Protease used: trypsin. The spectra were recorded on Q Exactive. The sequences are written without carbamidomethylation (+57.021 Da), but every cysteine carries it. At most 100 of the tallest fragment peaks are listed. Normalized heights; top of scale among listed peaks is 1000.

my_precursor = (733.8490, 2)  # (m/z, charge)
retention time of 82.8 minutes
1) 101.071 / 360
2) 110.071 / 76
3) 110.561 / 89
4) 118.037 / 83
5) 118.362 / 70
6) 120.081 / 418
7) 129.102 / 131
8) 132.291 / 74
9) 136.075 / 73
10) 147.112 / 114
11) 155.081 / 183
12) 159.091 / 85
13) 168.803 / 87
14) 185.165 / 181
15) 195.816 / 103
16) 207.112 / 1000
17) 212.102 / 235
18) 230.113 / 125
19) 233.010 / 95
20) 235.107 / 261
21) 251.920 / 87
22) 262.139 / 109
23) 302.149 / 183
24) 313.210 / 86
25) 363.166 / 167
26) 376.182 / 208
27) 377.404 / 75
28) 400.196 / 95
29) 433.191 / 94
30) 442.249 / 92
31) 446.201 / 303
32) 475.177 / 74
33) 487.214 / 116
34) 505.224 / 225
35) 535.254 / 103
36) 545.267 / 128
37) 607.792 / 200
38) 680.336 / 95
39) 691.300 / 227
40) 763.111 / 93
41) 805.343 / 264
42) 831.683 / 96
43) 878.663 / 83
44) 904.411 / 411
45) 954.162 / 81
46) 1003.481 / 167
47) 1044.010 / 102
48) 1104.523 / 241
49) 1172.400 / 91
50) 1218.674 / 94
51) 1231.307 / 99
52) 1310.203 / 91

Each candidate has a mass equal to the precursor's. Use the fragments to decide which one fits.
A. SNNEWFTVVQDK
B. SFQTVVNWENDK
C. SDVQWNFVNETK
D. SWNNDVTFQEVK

B, namely SFQTVVNWENDK. b and y ions matched to peaks: 2 for A, 11 for B, 1 for C and 1 for D.

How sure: 99%
Matched peaks:
Imm-Q 101.071
Imm-F 120.081
y1-18 129.102
y1 147.112
Imm-W 159.091
a2 207.112
int QT-18 212.102
int QT 230.113
b2 235.107
y2 262.139
b3 363.166
y3 376.182
int VNW 400.196
b4-18 446.201
y4-18 487.214
y4 505.224
b5-18 545.267
y10-18^2 607.792
y5 691.300
y6 805.343
y7 904.411
y8 1003.481
y9 1104.523